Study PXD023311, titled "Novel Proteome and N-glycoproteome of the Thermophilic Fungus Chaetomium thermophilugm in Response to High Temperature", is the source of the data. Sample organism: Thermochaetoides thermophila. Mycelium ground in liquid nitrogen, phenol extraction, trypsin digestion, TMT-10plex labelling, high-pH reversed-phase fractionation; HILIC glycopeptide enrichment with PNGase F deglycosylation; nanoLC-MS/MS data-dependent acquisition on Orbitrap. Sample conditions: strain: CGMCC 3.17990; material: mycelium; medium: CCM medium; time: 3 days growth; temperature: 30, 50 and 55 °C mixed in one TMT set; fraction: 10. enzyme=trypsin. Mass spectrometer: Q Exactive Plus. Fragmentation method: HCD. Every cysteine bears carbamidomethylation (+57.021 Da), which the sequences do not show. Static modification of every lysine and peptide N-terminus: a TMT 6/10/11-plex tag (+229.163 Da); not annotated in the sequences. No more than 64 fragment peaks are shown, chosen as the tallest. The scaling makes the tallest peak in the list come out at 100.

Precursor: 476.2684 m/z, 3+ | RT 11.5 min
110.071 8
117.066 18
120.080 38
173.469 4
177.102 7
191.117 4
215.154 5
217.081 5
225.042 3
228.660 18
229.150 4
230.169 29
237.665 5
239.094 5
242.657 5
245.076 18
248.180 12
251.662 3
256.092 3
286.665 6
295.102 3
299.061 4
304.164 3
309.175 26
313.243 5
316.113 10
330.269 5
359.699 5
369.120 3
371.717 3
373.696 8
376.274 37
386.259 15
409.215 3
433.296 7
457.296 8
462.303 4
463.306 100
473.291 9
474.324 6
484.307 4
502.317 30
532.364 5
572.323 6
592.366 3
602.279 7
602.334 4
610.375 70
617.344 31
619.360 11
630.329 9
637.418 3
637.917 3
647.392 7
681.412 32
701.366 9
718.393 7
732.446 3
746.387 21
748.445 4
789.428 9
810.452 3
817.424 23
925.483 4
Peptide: LNDGATYSK
Chance of being right: 0.90
Mods: only the fixed ones | Formula: C57[13C]8H105N13[15N]2O20 | Mass error: -2.5 ppm | Intensity explained: 23% | Bond coverage: 4 of 8 | Protein match: Putative cleft lip and palate protein (CTHT_0028230, G0S7I2) | Position in protein: 78-86 | Observed mass: 1425.783 Da | Order not fixed by the main ion series: L1-N2, G4-Y7
Fragment annotation: y1+ 376.274, y2+ 463.306, b2+ 457.296, b3+ 572.323, intact tag 230.169